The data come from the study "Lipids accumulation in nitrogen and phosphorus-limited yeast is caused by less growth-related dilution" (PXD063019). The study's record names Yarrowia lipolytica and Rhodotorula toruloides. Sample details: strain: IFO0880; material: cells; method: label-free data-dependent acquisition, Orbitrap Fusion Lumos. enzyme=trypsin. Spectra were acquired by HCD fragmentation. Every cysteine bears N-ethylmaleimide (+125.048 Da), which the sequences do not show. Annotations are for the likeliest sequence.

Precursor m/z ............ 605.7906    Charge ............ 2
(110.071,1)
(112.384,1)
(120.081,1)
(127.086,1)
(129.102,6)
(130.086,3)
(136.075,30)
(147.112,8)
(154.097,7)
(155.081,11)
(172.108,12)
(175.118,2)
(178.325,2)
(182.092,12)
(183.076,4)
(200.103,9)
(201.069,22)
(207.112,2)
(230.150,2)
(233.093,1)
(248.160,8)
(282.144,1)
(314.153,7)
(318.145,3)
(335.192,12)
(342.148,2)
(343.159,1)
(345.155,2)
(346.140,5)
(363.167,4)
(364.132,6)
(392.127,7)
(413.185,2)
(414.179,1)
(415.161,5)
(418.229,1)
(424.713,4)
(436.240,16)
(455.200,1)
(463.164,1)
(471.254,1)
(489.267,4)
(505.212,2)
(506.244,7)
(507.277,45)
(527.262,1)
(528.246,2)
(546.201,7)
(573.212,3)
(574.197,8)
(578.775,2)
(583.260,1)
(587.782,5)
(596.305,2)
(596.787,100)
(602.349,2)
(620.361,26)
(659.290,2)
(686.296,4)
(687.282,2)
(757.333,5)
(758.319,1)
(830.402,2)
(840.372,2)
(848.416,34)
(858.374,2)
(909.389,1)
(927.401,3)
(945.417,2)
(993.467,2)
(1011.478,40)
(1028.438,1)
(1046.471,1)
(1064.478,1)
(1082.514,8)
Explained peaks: 129.102: y1-H2O | 130.086: y1-NH3 | 136.075: Y immonium | 147.112: y1 | 172.108: a2 | 182.092: b2-H2O | 183.076: b2-NH3 | 200.103: b2 | 230.150: y2-H2O | 248.160: y2 | 314.153: int. CI-CO | 335.192: y3 | 342.148: int. CI | 345.155: b3-H2O | 346.140: b3-NH3 | 363.167: b3 | 364.132: int. YC-CO | 392.127: int. YC | 413.185: int. CIA | 418.229: y4-H2O | 424.713: y7++ | 436.240: y4 | 463.164: int. AYC | 489.267: y5-H2O | 505.212: int. YCI | 506.244: y8++ | 507.277: y5 | 573.212: b4-H2O | 574.197: b4-NH3 | 596.787: precursor-H2O++ | 602.349: y6-H2O | 620.361: y6 | 686.296: b5-H2O | 687.282: b5-NH3 | 757.333: b6-H2O | 758.319: b6-NH3 | 830.402: y7-H2O | 848.416: y7 | 858.374: b7-H2O | 945.417: b8-H2O | 993.467: y8-H2O | 1011.478: y8 | 1064.478: b9 | 1082.514: y9
Shortlist:
#1 QAYCIATSTK - 99%
Mods: only the fixed ones | Formula: C52H83N13O18S | Mass error: -2.7 ppm | Cleavages seen: 9 of 9 | Specificity: one end was not made by the enzyme